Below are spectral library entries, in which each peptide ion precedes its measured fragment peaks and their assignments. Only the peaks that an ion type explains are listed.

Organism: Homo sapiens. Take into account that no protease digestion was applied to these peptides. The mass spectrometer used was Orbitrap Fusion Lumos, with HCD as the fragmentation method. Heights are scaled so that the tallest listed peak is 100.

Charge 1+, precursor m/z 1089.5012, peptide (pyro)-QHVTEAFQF
221.103 / 20 a2
249.098 / 71 b2
348.167 / 48 b3
431.204 / 25 b4-H2O
449.215 / 27 b4
560.245 / 60 b5-H2O
578.256 / 87 b5
649.295 / 100 b6
Conf.: very high